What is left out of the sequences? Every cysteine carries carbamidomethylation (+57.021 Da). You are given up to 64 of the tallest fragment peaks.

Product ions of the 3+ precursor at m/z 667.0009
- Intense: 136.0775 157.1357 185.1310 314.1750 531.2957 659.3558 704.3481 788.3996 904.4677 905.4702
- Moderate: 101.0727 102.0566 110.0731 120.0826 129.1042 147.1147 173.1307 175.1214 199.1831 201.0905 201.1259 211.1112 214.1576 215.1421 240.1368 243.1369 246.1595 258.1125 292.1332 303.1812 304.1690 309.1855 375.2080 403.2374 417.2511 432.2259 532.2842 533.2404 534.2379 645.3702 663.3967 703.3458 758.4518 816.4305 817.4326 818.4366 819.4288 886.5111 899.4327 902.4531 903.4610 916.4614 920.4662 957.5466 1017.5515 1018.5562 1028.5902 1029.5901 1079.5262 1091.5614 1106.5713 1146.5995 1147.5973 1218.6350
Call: EKEWFSLYQEQVEQR [confident, 99%]
Molecular formula: C90H131N23O29
Monoisotopic mass: 1997.9483 Da
Precursor mass error: +16.3 ppm
Explained intensity: 30%
Bond coverage: 8 of 14
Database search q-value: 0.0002
From protein: Uncharacterized protein (RAK27_16430, A0AAW9K386)
Order not fixed by the main ion series: E1-L7
Fragment assignments: immonium Q at 101.0727, a1 at 102.0566, immonium F at 120.0826, immonium Y at 136.0775, y1 at 175.1214, b2-H2O at 240.1368, y2 at 303.1812, y3 at 432.2259, y4 at 531.2957, y5 at 659.3558, y6 at 788.3996, y7-NH3 at 899.4327, b7-H2O at 902.4531, y7 at 916.4614, b7 at 920.4662, y8 at 1079.5262

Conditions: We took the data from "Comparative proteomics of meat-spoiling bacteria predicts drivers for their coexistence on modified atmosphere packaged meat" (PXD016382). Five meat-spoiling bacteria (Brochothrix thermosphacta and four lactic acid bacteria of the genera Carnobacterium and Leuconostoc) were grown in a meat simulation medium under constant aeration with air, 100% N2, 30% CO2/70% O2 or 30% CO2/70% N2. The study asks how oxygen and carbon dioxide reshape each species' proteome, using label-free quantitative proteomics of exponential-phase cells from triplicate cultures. Conditions of this sample: material: bacterial cells; medium: meat simulation medium; time: exponential growth phase. enzyme=trypsin. These are HCD spectra acquired on Q Exactive HF-X.